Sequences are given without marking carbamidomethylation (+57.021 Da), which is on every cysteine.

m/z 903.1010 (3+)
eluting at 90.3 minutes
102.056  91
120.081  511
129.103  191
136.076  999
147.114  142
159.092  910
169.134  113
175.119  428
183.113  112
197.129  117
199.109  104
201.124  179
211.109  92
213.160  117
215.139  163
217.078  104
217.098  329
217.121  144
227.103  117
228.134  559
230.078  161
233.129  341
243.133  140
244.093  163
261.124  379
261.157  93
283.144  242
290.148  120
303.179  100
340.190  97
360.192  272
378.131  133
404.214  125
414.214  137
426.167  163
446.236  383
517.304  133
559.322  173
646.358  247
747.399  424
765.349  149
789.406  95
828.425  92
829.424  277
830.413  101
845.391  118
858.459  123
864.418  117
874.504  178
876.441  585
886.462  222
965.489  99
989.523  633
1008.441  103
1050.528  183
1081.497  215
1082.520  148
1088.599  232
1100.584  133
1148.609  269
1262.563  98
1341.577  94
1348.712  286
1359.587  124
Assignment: YFDPELNESYTPYVIETSIGVDR (prob. 0.99)
Mods: none
Elemental formula: C123H179N27O42
Monoisotopic mass: 2706.2701 Da
Bonds covered: 13 of 22
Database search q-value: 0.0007
Precursor neutral mass: 2706.281 Da
Order not fixed by the main ion series: Y1-D3, P4-L6, N7-E8, S9-T11, P12-Y13, G20-V21
Ions assigned:
102.056  91 <immonium E>
120.081  511 <immonium F>
129.103  191 <?>
136.076  999 <immonium Y>
147.114  142 <?>
159.092  910 <?>
169.134  113 <?>
175.119  428 <y1>
183.113  112 <internal SI-H2O>
197.129  117 <?>
199.109  104 <internal TP>
201.124  179 <internal SI>
211.109  92 <?>
213.160  117 <internal VI>
215.139  163 <internal EL-CO>
217.078  104 <?>
217.098  329 <?>
217.121  144 <?>
227.103  117 <internal PE>
228.134  559 <internal LN>
230.078  161 <?>
233.129  341 <internal PY-CO>
243.133  140 <internal EL>
244.093  163 <internal NE>
261.124  379 <internal PY>
261.157  93 <?>
283.144  242 <a2>
290.148  120 <y2>
303.179  100 <?>
340.190  97 <internal PEL>
360.192  272 <internal PYV>
378.131  133 <?>
404.214  125 <?>
414.214  137 <?>
426.167  163 <b3>
446.236  383 <y4>
517.304  133 <?>
559.322  173 <y5>
646.358  247 <y6>
747.399  424 <y7>
765.349  149 <b6>
789.406  95 <?>
828.425  92 <?>
829.424  277 <?>
830.413  101 <?>
845.391  118 <?>
858.459  123 <?>
864.418  117 <?>
874.504  178 <?>
876.441  585 <y8>
886.462  222 <?>
965.489  99 <?>
989.523  633 <y9>
1008.441  103 <b8>
1050.528  183 <?>
1081.497  215 <?>
1082.520  148 <?>
1088.599  232 <y10>
1100.584  133 <?>
1148.609  269 <?>
1262.563  98 <?>
1341.577  94 <b11-H2O>
1348.712  286 <y12>
1359.587  124 <b11>

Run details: Peptides were produced with trypsin as the protease. Fragmentation was carried out by HCD.